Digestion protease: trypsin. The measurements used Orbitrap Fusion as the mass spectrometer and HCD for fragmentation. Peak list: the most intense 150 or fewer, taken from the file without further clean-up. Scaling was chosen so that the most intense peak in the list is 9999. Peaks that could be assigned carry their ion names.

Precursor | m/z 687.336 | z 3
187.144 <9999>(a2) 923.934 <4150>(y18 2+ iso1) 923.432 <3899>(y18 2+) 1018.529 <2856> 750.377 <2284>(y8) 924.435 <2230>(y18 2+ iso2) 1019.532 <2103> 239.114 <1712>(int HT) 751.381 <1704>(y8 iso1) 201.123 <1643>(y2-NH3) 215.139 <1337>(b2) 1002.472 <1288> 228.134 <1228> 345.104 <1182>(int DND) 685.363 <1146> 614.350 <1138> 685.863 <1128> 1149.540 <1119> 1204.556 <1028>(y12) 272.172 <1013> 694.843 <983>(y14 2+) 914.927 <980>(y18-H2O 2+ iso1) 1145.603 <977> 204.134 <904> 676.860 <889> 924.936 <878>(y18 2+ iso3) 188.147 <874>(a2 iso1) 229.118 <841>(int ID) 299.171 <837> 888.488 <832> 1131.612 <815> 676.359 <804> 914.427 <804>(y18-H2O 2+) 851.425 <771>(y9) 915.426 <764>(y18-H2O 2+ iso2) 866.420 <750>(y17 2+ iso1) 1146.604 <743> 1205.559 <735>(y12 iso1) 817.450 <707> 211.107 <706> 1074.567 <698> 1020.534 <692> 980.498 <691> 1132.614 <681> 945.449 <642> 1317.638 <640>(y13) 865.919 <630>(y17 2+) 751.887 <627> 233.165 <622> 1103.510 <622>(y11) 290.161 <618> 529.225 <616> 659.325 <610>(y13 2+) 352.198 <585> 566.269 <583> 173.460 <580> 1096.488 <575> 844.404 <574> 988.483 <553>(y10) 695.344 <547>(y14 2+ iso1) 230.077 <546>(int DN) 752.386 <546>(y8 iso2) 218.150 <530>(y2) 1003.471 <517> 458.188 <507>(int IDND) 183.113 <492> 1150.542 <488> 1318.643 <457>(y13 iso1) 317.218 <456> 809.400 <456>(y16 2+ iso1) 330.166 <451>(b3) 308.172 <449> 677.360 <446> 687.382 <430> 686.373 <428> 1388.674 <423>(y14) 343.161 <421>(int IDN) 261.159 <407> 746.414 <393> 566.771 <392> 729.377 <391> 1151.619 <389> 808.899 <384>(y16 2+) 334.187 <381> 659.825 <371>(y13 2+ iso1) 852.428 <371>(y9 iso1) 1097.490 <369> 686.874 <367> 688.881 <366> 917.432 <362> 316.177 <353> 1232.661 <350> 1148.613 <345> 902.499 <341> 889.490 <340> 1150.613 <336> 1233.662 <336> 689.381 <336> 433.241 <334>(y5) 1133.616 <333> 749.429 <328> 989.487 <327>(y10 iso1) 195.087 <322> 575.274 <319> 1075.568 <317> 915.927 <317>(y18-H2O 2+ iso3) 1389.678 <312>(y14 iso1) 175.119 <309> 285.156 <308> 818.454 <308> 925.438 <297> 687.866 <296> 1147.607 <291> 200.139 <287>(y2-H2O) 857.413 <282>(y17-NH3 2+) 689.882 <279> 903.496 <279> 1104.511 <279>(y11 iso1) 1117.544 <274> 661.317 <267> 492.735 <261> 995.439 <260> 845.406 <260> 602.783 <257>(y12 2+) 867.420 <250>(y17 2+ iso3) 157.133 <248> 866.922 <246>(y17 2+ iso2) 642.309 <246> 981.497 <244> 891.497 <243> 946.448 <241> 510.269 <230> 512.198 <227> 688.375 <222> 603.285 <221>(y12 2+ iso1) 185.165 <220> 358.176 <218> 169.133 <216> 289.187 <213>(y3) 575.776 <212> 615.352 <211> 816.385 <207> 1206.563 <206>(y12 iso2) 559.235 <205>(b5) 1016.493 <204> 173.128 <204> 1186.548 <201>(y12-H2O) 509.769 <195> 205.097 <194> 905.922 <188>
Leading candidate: TIDNDLALTDHTPGYGSAAK - 99%
PTMs: none | Formula: C88H138N24O33 | Explained intensity: 51% | Bonds covered: 14 of 19 | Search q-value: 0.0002